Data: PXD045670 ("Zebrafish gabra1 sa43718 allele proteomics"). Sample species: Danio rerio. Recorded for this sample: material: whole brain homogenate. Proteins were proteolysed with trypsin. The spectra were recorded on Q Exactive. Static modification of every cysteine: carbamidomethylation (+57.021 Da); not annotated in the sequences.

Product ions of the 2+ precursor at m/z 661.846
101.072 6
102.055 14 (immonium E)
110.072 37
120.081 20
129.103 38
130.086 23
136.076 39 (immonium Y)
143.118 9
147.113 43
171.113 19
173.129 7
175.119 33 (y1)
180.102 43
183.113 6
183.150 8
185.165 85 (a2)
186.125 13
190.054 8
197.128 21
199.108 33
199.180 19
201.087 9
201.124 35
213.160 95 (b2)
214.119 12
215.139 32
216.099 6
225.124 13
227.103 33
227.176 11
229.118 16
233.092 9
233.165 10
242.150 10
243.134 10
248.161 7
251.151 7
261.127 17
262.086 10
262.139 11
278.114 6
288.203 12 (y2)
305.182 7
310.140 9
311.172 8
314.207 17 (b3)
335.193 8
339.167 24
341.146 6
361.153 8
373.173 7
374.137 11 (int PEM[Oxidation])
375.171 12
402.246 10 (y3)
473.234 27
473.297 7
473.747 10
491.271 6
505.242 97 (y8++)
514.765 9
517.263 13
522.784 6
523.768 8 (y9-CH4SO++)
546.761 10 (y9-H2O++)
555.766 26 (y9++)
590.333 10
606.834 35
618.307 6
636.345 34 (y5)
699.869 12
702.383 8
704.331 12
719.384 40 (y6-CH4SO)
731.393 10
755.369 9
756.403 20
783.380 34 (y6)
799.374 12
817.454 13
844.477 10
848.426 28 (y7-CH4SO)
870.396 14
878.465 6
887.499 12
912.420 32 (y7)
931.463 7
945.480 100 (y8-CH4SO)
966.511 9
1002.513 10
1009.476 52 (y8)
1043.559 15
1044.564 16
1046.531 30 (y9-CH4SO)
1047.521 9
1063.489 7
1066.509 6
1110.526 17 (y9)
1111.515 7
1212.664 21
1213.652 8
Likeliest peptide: VLTPEM[Oxidation]YANLR
Probability correct: 0.99
Other contenders: -
PTMs: oxidation on M6; Chemical formula: C58H95N15O18S; Theoretical neutral mass: 1321.6700 Da; Matched intensity: 43%; Cleavages seen: 8 of 10; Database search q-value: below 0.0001; Protein's organism: Danio rerio; Residues whose order the peaks leave open: V1-L2, Y7-A8
Probably co-isolated: IM[Oxidation]NVIGEPIDERGPISTK [z=3] - y1 147.113, y2 248.161, b2 261.127, y3 335.193, b3 375.171, y8 887.499, y11 1212.664